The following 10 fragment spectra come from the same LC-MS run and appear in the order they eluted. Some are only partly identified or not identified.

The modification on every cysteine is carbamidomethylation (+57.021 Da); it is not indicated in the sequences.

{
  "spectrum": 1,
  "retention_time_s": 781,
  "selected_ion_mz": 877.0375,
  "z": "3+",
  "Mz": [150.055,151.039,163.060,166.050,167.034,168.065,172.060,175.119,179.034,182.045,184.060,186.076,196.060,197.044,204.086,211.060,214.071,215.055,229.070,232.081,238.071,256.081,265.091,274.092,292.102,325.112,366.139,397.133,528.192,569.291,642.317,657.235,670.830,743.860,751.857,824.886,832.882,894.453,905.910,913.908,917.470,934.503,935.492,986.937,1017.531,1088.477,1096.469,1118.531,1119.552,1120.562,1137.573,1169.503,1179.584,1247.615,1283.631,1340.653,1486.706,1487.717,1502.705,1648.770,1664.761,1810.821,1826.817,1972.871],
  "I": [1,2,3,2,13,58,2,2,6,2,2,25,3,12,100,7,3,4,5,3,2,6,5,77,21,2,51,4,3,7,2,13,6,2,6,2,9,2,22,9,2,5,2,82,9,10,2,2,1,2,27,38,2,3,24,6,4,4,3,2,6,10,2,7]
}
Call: none found
Neutral mass: 2628.091 Da

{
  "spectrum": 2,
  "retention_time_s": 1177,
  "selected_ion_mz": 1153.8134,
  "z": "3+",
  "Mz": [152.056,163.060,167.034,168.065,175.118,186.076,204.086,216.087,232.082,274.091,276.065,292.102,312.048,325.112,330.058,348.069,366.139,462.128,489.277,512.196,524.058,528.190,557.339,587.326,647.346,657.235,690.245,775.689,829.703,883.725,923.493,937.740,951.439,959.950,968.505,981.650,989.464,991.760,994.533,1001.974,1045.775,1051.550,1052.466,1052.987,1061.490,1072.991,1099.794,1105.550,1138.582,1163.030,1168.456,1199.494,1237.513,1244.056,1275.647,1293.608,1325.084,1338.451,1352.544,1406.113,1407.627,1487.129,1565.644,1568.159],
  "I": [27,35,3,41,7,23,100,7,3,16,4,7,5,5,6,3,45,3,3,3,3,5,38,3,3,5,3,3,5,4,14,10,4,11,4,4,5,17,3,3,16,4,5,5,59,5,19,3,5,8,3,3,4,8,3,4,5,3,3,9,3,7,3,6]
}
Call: GSPGNGSSHSGAPGPDPTLAR carrying about 1541 Da of N-glycan of unsettled composition
Estimated probability: 90%
Neutral mass: 3458.418 Da
Peak annotations:
  168.065 HexNAc-2H2O oxonium
  175.118 y1
  186.076 HexNAc-H2O oxonium
  204.086 HexNAc oxonium
  366.139 HexHexNAc oxonium
  528.190 Hex2HexNAc oxonium
  557.339 y5
  775.689 Y2+++
  829.703 Y3+++
  883.725 Y4+++
  923.493 y9
  937.740 Y5+++
  959.950 Y0++
  994.533 y10
  1051.550 y11
  1061.490 Y1++
  1138.582 y12
  1163.030 Y2++
  1244.056 Y3++
  1275.647 y13
  1325.084 Y4++
  1406.113 Y5++

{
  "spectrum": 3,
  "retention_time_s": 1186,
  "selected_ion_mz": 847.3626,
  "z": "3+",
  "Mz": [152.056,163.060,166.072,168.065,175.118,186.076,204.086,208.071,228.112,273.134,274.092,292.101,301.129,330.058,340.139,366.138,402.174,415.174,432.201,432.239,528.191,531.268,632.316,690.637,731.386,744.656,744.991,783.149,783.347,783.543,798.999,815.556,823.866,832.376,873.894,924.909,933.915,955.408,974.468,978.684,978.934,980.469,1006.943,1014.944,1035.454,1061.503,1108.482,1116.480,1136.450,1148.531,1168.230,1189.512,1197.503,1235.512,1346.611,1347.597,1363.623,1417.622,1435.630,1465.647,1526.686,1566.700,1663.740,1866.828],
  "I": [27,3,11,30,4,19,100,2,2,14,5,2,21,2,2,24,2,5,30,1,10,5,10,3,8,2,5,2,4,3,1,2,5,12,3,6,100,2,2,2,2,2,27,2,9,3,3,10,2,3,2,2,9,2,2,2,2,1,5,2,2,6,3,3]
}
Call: HYTNSSQDVTVPCR, glycosylated (about 876 Da of glycan, composition uncertain)
Estimated probability: 90%
Neutral mass: 2539.066 Da
Peak annotations:
  168.065 HexNAc-2H2O oxonium
  175.118 y1
  186.076 HexNAc-H2O oxonium
  204.086 HexNAc oxonium
  273.134 a2
  301.129 b2
  366.138 HexHexNAc oxonium
  402.174 b3
  415.174 y3-NH3
  432.201 y3
  528.191 Hex2HexNAc oxonium
  531.268 y4
  632.316 y5
  690.637 Y2+++
  731.386 y6
  744.656 Y3+++
  744.991 Y3+++ isotope
  832.376 Y0++
  933.915 Y1++
  974.468 y8
  1006.943 Y1+Fuc++
  1035.454 Y2++
  1061.503 y9
  1108.482 Y2+Fuc++
  1148.531 y10
  1197.503 Y4++
  1363.623 y12
  1526.686 y13
  1663.740 Y0
  1866.828 Y1

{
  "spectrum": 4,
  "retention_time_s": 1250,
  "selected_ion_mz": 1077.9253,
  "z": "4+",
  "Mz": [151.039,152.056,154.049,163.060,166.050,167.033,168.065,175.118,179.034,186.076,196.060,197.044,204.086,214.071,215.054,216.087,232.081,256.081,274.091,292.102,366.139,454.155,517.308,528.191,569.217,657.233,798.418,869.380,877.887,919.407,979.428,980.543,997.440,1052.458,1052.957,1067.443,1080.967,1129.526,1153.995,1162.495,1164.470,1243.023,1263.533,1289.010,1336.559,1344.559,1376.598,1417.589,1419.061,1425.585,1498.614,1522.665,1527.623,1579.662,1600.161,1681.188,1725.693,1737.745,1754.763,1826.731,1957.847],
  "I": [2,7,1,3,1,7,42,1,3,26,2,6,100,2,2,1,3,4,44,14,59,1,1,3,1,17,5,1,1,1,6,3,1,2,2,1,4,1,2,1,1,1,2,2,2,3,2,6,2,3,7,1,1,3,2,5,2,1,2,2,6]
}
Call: GYYN[Glycan:HexNAc5Hex5Fuc1NeuAc2]QSEDGSHTLQR
Estimated probability: 90%
Formula: C171H266N30O98 | Calculated mass: 4307.6753 Da | Neutral mass: 4307.672 Da
Peak annotations:
  168.065 HexNAc-2H2O oxonium
  175.118 y1
  186.076 HexNAc-H2O oxonium
  204.086 HexNAc oxonium
  274.091 NeuAc-H2O oxonium
  292.102 NeuAc oxonium
  366.139 HexHexNAc oxonium
  517.308 y4
  528.191 Hex2HexNAc oxonium
  657.233 HexHexNAcNeuAc oxonium
  798.418 y7
  877.887 Y0++
  979.428 Y1++
  1052.458 Y1+Fuc++
  1052.957 Y1+Fuc++ isotope
  1080.967 Y2++
  1129.526 y10
  1153.995 Y2+Fuc++
  1243.023 Y4++
  1754.763 Y0
  1957.847 Y1

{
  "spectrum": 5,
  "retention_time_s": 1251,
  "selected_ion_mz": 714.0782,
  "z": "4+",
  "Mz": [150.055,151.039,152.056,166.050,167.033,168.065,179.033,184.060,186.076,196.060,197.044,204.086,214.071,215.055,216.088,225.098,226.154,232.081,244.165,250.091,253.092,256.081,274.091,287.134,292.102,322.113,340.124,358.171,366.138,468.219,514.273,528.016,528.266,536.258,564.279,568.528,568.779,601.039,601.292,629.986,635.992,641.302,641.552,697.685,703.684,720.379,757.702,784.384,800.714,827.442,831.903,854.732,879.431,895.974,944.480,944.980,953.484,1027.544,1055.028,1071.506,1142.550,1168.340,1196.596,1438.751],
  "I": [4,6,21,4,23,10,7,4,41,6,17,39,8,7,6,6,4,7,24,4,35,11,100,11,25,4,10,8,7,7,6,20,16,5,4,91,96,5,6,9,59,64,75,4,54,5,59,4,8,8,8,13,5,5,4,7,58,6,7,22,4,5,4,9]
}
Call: none found
Neutral mass: 2852.284 Da

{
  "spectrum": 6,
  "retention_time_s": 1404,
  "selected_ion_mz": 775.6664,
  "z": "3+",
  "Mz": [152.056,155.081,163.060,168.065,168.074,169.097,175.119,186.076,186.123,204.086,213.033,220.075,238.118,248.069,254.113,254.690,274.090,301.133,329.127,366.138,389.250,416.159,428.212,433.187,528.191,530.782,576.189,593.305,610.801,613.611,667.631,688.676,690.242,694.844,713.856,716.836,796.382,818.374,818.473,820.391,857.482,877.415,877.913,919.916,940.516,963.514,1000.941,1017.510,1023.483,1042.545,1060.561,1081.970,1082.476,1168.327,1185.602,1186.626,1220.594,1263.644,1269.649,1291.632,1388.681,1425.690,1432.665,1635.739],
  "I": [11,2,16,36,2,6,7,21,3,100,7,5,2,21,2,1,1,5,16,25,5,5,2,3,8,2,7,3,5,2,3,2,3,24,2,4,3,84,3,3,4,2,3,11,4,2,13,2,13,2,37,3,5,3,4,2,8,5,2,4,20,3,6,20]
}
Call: SCPACPGSN[Glycan:HexNAc2Hex3]ITIR
Estimated probability: 90%
Formula: C91H153N21O45S2 | Calculated mass: 2323.9771 Da | Neutral mass: 2323.977 Da
Peak annotations:
  155.081 int. PG
  168.065 HexNAc-2H2O oxonium
  169.097 int. PA
  175.119 y1
  186.076 HexNAc-H2O oxonium
  186.123 y3-H2O++
  204.086 HexNAc oxonium
  220.075 a2
  248.069 b2
  329.127 int. CPA
  366.138 HexHexNAc oxonium
  389.250 y3
  416.159 b4
  528.191 Hex2HexNAc oxonium
  576.189 b5
  593.305 y11++
  613.611 Y2+++
  667.631 Y3+++
  716.836 Y0++
  818.374 Y1++
  857.482 y8
  919.916 Y2++
  1000.941 Y3++
  1017.510 y9
  1081.970 Y4++
  1082.476 Y4++ isotope
  1185.602 y11
  1432.665 Y0
  1635.739 Y1

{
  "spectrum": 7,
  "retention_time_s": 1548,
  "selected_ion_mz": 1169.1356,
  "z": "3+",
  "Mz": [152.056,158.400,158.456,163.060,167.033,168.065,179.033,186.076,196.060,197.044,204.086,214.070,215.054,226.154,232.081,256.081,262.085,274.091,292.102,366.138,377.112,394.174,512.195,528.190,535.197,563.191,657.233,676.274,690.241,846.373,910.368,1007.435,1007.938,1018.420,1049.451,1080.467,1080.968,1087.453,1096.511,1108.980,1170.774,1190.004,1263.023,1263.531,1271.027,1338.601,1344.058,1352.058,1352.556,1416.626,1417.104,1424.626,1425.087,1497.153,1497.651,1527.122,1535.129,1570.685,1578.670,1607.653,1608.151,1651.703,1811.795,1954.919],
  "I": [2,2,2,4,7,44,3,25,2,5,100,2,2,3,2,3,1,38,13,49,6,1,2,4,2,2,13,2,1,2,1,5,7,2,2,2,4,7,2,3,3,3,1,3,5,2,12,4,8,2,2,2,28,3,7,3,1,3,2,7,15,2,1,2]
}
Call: TCDWLPKPN[Glycan:HexNAc3Hex4Fuc1NeuAc1]M[Oxidation]SASCK
Estimated probability: 90%
Formula: C140H225N25O72S3 | Calculated mass: 3504.3876 Da | Neutral mass: 3504.385 Da
Peak annotations:
  168.065 HexNAc-2H2O oxonium
  186.076 HexNAc-H2O oxonium
  204.086 HexNAc oxonium
  226.154 int. PK
  262.085 b2
  274.091 NeuAc-H2O oxonium
  292.102 NeuAc oxonium
  366.138 HexHexNAc oxonium
  377.112 b3
  394.174 y3
  512.195 HexHexNAcFuc oxonium
  528.190 Hex2HexNAc oxonium
  535.197 a4
  563.191 b4
  657.233 HexHexNAcNeuAc oxonium
  676.274 b5
  846.373 y14-H2O++
  910.368 y8
  1007.435 Y1++
  1007.938 Y1++ isotope
  1080.467 Y1+Fuc++
  1080.968 Y1+Fuc++ isotope
  1108.980 Y2++
  1190.004 Y3++
  1271.027 Y4++
  1352.058 Y5++
  1352.556 Y5++ isotope

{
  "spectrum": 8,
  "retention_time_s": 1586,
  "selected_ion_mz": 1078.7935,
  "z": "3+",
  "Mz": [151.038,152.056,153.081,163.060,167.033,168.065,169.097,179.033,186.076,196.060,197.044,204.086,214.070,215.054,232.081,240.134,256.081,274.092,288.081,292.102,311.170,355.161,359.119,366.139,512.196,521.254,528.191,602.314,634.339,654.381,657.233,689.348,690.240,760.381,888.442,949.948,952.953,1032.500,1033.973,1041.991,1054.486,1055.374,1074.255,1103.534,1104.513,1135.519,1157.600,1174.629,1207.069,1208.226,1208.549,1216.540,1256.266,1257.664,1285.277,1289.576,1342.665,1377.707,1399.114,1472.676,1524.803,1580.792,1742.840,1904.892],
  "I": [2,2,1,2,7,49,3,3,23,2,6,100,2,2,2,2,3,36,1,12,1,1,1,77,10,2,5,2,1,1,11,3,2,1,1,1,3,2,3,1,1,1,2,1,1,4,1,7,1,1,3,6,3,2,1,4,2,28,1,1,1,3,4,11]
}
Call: IVDVN[Glycan:HexNAc4Hex5Fuc1NeuAc1]LTSEGK
Estimated probability: 90%
Formula: C129H216N18O76 | Calculated mass: 3233.3591 Da | Neutral mass: 3233.359 Da
Peak annotations:
  168.065 HexNAc-2H2O oxonium
  186.076 HexNAc-H2O oxonium
  204.086 HexNAc oxonium
  274.092 NeuAc-H2O oxonium
  292.102 NeuAc oxonium
  366.139 HexHexNAc oxonium
  512.196 HexHexNAcFuc oxonium
  521.254 y5
  528.191 Hex2HexNAc oxonium
  634.339 y6
  654.381 b6
  657.233 HexHexNAcNeuAc oxonium
  689.348 Y1++
  952.953 Y4++
  1033.973 Y5++
  1174.629 Y0
  1377.707 Y1
  1580.792 Y2
  1742.840 Y3
  1904.892 Y4

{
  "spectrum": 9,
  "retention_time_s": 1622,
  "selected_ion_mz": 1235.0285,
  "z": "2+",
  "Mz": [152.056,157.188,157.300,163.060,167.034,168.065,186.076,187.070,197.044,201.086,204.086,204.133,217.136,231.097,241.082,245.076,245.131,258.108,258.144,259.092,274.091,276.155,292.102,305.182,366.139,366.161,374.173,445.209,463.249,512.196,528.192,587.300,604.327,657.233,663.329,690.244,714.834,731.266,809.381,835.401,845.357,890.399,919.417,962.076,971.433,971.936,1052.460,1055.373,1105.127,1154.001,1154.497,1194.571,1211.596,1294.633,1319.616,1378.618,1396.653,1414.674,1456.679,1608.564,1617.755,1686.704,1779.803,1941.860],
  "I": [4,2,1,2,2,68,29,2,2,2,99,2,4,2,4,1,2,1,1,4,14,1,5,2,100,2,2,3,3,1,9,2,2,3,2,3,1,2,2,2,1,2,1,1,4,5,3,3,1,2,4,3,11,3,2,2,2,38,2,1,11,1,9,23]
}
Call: MLEAYNLTEK, glycosylated (about 1257 Da of glycan, composition uncertain)
Estimated probability: 90%
Neutral mass: 2468.042 Da
Peak annotations:
  168.065 HexNAc-2H2O oxonium
  186.076 HexNAc-H2O oxonium
  201.086 int. EA
  204.086 HexNAc oxonium
  217.136 a2
  231.097 int. TE
  245.131 b2
  258.144 y2-H2O
  276.155 y2
  366.139 HexHexNAc oxonium
  374.173 b3
  445.209 b4
  528.192 Hex2HexNAc oxonium
  587.300 y5-NH3
  604.327 y5
  809.381 Y2++
  835.401 b7
  890.399 Y3++
  919.417 b8-NH3
  971.433 Y4++
  971.936 Y4++ isotope
  1052.460 Y5++
  1211.596 Y0
  1414.674 Y1
  1617.755 Y2
  1779.803 Y3
  1941.860 Y4

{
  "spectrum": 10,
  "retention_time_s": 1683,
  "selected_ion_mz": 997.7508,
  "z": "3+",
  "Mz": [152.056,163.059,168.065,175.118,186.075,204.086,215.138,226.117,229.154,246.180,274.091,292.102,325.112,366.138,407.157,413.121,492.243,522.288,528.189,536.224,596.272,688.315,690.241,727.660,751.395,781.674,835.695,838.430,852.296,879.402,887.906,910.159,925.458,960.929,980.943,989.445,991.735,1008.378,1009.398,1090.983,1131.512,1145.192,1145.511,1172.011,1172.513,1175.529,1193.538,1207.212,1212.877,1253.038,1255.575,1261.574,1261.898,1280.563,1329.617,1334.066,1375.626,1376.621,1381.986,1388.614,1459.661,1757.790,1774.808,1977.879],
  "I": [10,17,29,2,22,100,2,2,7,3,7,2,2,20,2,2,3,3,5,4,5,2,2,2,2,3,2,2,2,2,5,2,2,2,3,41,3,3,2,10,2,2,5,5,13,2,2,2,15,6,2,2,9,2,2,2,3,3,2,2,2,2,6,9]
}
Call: FSDGLESNSSTQFEVK plus an N-glycan near 1216 Da; its composition is open
Estimated probability: 90%
Neutral mass: 2990.231 Da
Peak annotations:
  168.065 HexNAc-2H2O oxonium
  186.075 HexNAc-H2O oxonium
  204.086 HexNAc oxonium
  229.154 y2-NH3
  246.180 y2
  366.138 HexHexNAc oxonium
  407.157 b4
  522.288 y4
  528.189 Hex2HexNAc oxonium
  727.660 Y2+++
  751.395 y6
  781.674 Y3+++
  835.695 Y4+++
  838.430 y7
  887.906 Y0++
  925.458 y8
  989.445 Y1++
  1090.983 Y2++
  1172.011 Y3++
  1172.513 Y3++ isotope
  1253.038 Y4++
  1255.575 y11
  1334.066 Y5++
  1774.808 Y0
  1977.879 Y1

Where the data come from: Protease used: trypsin. Fragmentation mode: HCD.